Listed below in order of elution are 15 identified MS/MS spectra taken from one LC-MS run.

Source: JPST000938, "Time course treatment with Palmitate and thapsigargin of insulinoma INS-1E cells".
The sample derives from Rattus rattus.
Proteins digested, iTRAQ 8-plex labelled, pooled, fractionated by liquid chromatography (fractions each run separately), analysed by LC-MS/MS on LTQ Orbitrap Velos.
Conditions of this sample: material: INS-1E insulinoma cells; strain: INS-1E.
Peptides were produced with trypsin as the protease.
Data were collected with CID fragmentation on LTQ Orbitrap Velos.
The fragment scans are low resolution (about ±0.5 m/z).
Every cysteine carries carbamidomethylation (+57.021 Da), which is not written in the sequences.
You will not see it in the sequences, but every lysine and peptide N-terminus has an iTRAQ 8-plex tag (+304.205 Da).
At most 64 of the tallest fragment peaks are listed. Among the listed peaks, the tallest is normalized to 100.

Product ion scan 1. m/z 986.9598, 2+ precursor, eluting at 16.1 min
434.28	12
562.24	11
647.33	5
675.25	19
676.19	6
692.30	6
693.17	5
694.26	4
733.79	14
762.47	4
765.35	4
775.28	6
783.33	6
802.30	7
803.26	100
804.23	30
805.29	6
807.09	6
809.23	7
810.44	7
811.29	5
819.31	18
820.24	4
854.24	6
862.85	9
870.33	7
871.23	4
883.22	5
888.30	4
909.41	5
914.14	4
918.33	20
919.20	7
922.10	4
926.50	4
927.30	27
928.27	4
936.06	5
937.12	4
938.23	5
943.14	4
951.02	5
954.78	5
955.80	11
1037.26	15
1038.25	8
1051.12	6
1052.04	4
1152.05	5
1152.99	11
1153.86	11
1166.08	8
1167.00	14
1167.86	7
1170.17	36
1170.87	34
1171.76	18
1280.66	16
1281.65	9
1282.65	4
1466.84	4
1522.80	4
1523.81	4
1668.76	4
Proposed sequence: EQLQPHENGEGNSET
Match confidence: very strong, 99%
Ion assignments: 434.28 b1 | 562.24 b2 | 647.33 a3 | 675.25 b3 | 733.79 b10++ | 775.28 a4 | 803.26 b4 | 804.23 b4 M+1 | 819.31 b12++ | 862.85 b13++ | 918.33 y9-H2O or b14-H2O++ | 927.30 b14++ | 1037.26 b6 | 1038.25 b6 M+1 | 1170.17 y11 | 1280.66 b8 | 1281.65 b8 M+1 | 1466.84 b10 | 1523.81 b11

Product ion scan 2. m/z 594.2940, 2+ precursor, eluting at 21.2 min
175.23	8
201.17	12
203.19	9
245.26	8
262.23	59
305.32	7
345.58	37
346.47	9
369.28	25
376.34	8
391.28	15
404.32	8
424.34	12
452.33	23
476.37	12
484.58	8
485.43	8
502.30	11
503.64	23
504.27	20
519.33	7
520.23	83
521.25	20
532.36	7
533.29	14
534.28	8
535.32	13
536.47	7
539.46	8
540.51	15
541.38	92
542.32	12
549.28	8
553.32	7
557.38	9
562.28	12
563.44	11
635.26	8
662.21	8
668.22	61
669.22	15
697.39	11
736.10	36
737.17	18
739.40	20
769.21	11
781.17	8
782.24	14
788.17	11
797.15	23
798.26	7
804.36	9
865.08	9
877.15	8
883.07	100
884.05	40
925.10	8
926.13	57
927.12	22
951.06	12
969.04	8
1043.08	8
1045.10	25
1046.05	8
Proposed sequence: FTDEESR
Match confidence: very strong, 99%
Ion assignments: 175.23 y1 | 262.23 y2 | 391.28 y3 | 424.34 a1 | 452.33 b1 | 520.23 y4 | 521.25 y4 M+1 | 535.32 b2-H2O | 553.32 b2 | 635.26 y5 | 668.22 b3 | 669.22 b3 M+1 | 736.10 y6 | 737.17 y6 M+1 | 797.15 b4 | 798.26 b4 M+1 | 926.13 b5 | 927.12 b5 M+1

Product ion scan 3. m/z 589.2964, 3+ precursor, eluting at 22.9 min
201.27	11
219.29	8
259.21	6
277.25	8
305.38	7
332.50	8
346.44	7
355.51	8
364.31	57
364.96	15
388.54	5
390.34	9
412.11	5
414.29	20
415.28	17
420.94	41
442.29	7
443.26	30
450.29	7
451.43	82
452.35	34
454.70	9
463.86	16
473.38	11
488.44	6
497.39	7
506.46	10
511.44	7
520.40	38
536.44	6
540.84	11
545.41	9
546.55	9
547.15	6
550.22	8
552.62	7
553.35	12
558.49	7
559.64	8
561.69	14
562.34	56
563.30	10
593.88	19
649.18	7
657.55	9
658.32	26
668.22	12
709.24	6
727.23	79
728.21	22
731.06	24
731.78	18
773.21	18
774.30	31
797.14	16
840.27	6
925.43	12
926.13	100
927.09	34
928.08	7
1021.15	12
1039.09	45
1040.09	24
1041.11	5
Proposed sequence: M[Oxidation]TDEEIM[Oxidation]EK
Match confidence: very strong, 99%
Ion assignments: 364.31 y3++ | 420.94 y4++ | 451.43 y1 | 452.35 y1 M+1 | 454.70 b5-H2O++ | 463.86 b5++ | 520.40 b6++ | 540.84 y6-H2O++ | 550.22 y6++ | 593.88 b7++ | 657.55 y8++ | 658.32 b8++ | 668.22 b3 | 709.24 y3-H2O | 727.23 y3 | 728.21 y3 M+1 | 797.14 b4 | 840.27 y4 | 926.13 b5 | 927.09 b5 M+1 | 1039.09 b6 | 1040.09 b6 M+1

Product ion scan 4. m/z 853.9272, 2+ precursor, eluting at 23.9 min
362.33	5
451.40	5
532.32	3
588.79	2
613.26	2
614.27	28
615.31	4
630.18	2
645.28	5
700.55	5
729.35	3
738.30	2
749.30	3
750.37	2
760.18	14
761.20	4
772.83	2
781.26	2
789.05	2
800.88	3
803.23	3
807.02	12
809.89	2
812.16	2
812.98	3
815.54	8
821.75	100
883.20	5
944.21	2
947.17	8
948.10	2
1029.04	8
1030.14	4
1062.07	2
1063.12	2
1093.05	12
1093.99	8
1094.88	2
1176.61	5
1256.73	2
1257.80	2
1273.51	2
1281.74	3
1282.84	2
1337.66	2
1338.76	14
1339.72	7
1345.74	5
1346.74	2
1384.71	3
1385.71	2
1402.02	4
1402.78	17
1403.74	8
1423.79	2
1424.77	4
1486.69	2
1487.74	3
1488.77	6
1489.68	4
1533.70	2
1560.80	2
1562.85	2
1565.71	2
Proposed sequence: GPGEDAM[Oxidation]DYK
Match confidence: very strong, 99%
Ion assignments: 362.33 b1 | 451.40 y1 | 614.27 y2 | 615.31 y2 M+1 | 645.28 b4 | 729.35 y3 | 760.18 b5 | 761.20 b5 M+1 | 1093.05 b8 | 1093.99 b8 M+1 | 1345.74 y9 | 1346.74 y9 M+1

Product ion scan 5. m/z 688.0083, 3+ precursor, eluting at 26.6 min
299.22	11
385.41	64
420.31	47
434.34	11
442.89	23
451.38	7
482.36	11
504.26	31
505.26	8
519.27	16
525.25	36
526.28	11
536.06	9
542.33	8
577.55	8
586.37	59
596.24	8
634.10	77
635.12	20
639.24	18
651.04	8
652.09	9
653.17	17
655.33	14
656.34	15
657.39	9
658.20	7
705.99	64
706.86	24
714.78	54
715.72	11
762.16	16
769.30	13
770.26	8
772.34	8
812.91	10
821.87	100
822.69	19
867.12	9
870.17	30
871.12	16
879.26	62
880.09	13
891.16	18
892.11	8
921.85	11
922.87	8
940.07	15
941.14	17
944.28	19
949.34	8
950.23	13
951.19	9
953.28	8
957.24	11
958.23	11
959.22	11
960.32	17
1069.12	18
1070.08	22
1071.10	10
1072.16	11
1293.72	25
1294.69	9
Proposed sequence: DVDQETGEDLNPNRR
Match confidence: very strong, 99%
Ion assignments: 385.41 y6++ or y10-H2O+++ | 420.31 b1 | 442.89 y7++ | 519.27 b2 | 525.25 b7++ | 536.06 y9++ | 542.33 y4 | 586.37 y10++ | 634.10 b3 | 635.12 b3 M+1 | 639.24 y5-NH3 | 651.04 y11++ | 656.34 y5 | 714.78 y12++ | 762.16 b4 | 769.30 y6 | 770.26 y6 M+1 | 772.34 y13++ | 812.91 y14-H2O++ | 821.87 y14++ | 891.16 b5 | 892.11 b5 M+1 | 944.28 b14++

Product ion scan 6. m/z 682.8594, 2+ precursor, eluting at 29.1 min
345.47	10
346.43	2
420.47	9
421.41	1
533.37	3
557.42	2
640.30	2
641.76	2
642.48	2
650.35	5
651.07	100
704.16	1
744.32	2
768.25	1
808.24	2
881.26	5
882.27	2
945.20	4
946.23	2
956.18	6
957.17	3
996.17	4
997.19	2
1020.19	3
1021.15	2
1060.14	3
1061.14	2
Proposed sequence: DIQM[Oxidation]PDGIR
Match confidence: very strong, 99%
Ion assignments: 345.47 y3 | 420.47 b1 | 421.41 b1 M+1 | 533.37 b2 | 557.42 y5 | 1020.19 b6 | 1021.15 b6 M+1

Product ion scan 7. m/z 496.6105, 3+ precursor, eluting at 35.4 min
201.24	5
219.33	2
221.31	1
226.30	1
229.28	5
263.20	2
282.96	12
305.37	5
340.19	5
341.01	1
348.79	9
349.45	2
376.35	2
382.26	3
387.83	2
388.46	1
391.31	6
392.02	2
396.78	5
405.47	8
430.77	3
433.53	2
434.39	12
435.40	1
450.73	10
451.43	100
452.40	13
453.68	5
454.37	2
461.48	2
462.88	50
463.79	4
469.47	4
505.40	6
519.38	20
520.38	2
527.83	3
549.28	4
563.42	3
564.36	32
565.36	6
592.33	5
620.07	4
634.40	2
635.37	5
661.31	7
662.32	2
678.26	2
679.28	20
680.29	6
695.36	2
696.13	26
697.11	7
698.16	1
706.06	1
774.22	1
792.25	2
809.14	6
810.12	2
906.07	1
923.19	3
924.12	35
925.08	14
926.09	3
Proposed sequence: EDM[Oxidation]IDIK
Match confidence: very strong, 99%
Ion assignments: 282.96 y2++ | 348.79 b3++ | 434.39 b1 or y1-NH3 | 451.43 y1 | 452.40 y1 M+1 | 462.88 b5++ | 519.38 b6++ or y6-NH3++ | 527.83 y6++ | 549.28 b2 | 564.36 y2 | 565.36 y2 M+1 | 661.31 y3-H2O | 662.32 y3-H2O M+1 | 679.28 y3 | 680.29 y3 M+1 | 696.13 b3 | 697.11 b3 M+1 | 809.14 b4 | 810.12 b4 M+1 | 924.12 b5 | 925.08 b5 M+1

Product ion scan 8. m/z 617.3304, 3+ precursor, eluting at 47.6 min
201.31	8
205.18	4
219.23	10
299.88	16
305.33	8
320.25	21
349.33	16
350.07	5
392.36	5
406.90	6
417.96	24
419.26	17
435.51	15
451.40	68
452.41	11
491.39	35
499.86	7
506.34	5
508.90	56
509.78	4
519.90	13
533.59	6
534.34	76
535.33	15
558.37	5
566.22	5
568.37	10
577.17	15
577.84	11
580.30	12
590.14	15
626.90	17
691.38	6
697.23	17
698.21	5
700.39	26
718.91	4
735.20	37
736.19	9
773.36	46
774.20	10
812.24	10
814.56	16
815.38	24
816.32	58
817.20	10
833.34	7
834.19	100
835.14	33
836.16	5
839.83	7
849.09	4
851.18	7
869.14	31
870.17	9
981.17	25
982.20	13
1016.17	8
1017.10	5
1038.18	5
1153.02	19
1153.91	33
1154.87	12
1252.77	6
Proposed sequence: SVDEVFGDVM[Oxidation]K
Match confidence: very strong, 99%
Ion assignments: 349.33 y3++ | 417.96 b5++ | 435.51 y5++ | 451.40 y1 | 452.41 y1 M+1 | 491.39 b6++ | 508.90 y6++ | 519.90 b7++ | 558.37 y7++ | 568.37 b8-H2O++ | 577.17 b8++ | 580.30 y2-H2O | 626.90 b9++ | 691.38 b10-H2O++ | 697.23 y3 | 698.21 y3 M+1 | 700.39 b10++ | 735.20 b4 | 736.19 b4 M+1 | 812.24 y4 | 816.32 b5-H2O | 817.20 b5-H2O M+1 | 834.19 b5 | 835.14 b5 M+1 | 869.14 y5 | 870.17 y5 M+1 | 981.17 b6 | 982.20 b6 M+1 | 1038.18 b7

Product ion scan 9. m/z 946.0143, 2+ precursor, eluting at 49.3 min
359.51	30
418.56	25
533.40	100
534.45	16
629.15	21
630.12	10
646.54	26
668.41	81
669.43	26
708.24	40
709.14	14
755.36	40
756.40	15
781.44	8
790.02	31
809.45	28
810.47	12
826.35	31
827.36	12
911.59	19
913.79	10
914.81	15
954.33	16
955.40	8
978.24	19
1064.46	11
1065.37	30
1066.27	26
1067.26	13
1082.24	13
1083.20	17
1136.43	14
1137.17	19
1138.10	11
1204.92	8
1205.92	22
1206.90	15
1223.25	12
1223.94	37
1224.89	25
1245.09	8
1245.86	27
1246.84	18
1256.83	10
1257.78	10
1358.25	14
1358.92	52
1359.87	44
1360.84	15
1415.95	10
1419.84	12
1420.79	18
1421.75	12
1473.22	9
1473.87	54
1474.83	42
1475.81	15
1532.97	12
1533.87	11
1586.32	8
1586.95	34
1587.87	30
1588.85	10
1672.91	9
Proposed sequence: IDLYQQASPPDALR
Match confidence: very strong, 99%
Ion assignments: 359.51 y3 | 418.56 b1 | 533.40 b2 | 534.45 b2 M+1 | 646.54 b3 | 668.41 y6 | 669.43 y6 M+1 | 755.36 y7 | 756.40 y7 M+1 | 781.44 a4 | 809.45 b4 | 810.47 b4 M+1 | 826.35 y8 | 827.36 y8 M+1 | 1223.94 b8 | 1224.89 b8 M+1 | 1245.86 y11 | 1246.84 y11 M+1 | 1358.92 y12 | 1359.87 y12 M+1 | 1473.87 y13 | 1474.83 y13 M+1 | 1532.97 b11 | 1533.87 b11 M+1 | 1586.95 b12-NH3 | 1587.87 b12-NH3 M+1

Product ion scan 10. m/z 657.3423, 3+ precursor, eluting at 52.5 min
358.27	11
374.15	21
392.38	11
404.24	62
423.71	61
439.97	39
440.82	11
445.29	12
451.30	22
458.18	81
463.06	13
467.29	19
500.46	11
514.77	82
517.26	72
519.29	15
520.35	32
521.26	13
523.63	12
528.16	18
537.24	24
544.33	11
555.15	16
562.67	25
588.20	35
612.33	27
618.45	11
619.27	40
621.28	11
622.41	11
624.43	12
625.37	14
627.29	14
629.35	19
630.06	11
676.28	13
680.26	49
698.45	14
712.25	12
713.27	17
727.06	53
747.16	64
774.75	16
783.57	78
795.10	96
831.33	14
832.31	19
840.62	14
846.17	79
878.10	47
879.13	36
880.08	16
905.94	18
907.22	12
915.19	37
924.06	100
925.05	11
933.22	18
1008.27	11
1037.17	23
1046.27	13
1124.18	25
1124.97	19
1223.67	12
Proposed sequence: SQVQVSLEDYINDR
Match confidence: very strong, 99%
Ion assignments: 404.24 y3 | 514.77 b7-H2O++ | 517.26 y4 | 519.29 y8++ | 523.63 b7++ | 562.67 y9++ | 588.20 b8++ | 612.33 y10++ | 619.27 b3 | 676.28 y11++ | 680.26 y5 | 727.06 b10++ | 747.16 b4 | 774.75 b11-H2O++ | 783.57 b11++ | 795.10 y6 | 840.62 b12++ | 846.17 b5 | 915.19 b6-H2O | 924.06 y7 | 925.05 y7 M+1 | 933.22 b6 | 1037.17 y8 | 1046.27 b7 | 1124.18 y9

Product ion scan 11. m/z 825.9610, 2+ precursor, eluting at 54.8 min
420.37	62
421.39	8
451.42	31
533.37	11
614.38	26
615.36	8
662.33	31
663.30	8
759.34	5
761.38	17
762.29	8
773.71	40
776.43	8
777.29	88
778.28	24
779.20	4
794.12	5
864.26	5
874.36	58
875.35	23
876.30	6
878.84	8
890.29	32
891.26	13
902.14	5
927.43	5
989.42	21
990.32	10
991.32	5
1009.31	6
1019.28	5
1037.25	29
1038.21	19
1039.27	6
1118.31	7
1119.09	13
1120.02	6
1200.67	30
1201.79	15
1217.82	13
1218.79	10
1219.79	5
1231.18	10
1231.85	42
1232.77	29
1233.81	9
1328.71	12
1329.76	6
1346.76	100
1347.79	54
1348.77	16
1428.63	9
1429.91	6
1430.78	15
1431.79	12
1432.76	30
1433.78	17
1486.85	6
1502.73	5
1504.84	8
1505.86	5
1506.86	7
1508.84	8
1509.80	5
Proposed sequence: DLEDLFYK
Match confidence: very strong, 99%
Ion assignments: 420.37 b1 | 421.39 b1 M+1 | 451.42 y1 | 533.37 b2 | 614.38 y2 | 615.36 y2 M+1 | 662.33 b3 | 663.30 b3 M+1 | 759.34 b4-H2O | 761.38 y3 | 762.29 y3 M+1 | 777.29 b4 | 778.28 b4 M+1 | 874.36 y4 | 875.35 y4 M+1 | 890.29 b5 | 891.26 b5 M+1 | 989.42 y5 | 990.32 y5 M+1 | 1200.67 b7 | 1201.79 b7 M+1 | 1231.85 y7 | 1232.77 y7 M+1

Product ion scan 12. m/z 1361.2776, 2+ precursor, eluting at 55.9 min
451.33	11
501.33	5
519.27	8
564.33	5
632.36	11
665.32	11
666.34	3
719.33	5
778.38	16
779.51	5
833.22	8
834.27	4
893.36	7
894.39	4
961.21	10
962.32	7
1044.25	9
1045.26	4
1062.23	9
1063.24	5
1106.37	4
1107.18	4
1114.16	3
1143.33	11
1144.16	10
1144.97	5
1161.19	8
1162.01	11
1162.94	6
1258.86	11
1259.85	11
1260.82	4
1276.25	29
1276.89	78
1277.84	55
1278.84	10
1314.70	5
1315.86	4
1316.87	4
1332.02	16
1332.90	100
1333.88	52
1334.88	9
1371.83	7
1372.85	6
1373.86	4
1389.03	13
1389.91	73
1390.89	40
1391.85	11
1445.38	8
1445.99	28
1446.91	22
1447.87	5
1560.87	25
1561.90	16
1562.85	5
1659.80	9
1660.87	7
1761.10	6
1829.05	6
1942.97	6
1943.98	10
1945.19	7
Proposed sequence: TILSNQTVDIPENVDITLK
Match confidence: very strong, 99%
Ion assignments: 451.33 y1 | 501.33 b2-H2O | 519.27 b2 | 564.33 y2 | 632.36 b3 | 665.32 y3 | 666.34 y3 M+1 | 719.33 b4 | 778.38 y4 | 779.51 y4 M+1 | 893.36 y5 | 894.39 y5 M+1 | 1258.86 b9-H2O | 1259.85 b9-NH3 | 1260.82 b9-NH3 M+1 | 1276.89 b9 | 1277.84 b9 M+1 | 1314.70 y9-H2O | 1332.90 y9 | 1333.88 y9 M+1 | 1371.83 b10-H2O | 1389.91 b10 | 1390.89 b10 M+1 | 1445.99 y10 | 1446.91 y10 M+1 | 1560.87 y11 | 1561.90 y11 M+1 | 1659.80 y12 | 1660.87 y12 M+1 | 1761.10 y13 | 1829.05 b14 | 1943.98 b15

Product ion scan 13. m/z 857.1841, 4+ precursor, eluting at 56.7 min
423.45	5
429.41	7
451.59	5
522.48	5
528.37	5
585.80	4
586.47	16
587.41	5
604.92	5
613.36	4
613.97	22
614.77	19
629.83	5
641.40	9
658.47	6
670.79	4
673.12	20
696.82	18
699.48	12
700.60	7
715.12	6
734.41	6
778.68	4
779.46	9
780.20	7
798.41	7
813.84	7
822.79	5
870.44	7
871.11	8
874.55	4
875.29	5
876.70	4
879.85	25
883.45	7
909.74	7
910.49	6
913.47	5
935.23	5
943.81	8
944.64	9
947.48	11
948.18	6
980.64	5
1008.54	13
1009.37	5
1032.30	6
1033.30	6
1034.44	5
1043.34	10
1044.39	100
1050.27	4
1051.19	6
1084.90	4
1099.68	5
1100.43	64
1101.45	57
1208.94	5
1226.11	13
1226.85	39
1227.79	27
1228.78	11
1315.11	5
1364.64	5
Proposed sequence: GTKQEEFESIEEALPDTDVLYM[Oxidation]TR
Match confidence: very strong, 99%
Ion assignments: 423.45 y3 | 586.47 y4 | 587.41 y4 M+1 | 613.97 y10++ | 641.40 b6++ | 699.48 y5 | 700.60 y5 M+1 | 779.46 b8++ | 798.41 y6 | 879.85 b10++ | 913.47 y7 | 1008.54 b12++ | 1044.39 b13++ | 1100.43 b14++ | 1226.85 y10 | 1227.79 y10 M+1

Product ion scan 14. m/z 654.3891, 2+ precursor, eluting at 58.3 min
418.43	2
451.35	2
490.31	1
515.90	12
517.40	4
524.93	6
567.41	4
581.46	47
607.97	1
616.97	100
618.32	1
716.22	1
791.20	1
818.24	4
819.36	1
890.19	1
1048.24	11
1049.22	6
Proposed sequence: LVTTVTEIAG
Match confidence: strong, 90%
Ion assignments: 517.40 b2 | 618.32 b3 | 818.24 b5 | 819.36 b5 M+1 | 1048.24 b7 | 1049.22 b7 M+1

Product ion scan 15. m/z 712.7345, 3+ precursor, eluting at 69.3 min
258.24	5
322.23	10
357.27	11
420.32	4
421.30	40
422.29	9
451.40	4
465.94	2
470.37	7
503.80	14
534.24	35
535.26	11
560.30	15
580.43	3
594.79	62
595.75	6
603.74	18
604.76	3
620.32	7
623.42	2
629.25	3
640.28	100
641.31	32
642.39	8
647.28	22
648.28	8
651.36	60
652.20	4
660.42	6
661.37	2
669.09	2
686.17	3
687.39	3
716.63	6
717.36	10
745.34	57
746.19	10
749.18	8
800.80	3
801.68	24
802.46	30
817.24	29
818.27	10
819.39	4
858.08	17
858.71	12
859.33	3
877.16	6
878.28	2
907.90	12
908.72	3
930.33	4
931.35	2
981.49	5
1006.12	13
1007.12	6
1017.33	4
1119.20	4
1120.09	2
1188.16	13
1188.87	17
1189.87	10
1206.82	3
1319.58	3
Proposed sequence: DTVEQELSLLGLLVM[Oxidation]R
Match confidence: very strong, 99%
Ion assignments: 322.23 y2 | 420.32 b1 | 421.30 y3 | 422.29 y3 M+1 | 465.94 y8++ | 503.80 b6++ | 534.24 y4 | 535.26 y4 M+1 | 560.30 b7++ | 594.79 b8-H2O++ | 603.74 b8++ | 620.32 b3 | 629.25 y5-H2O | 647.28 y5 | 648.28 y5 M+1 | 651.36 b9-H2O++ | 660.42 b9++ | 717.36 b10++ | 745.34 b11++ | 749.18 b4 | 801.68 b12++ | 817.24 y7 | 818.27 y7 M+1 | 858.71 b13++ or y15++ | 907.90 b14++ | 930.33 y8 | 931.35 y8 M+1 | 981.49 b15++ | 1319.58 b9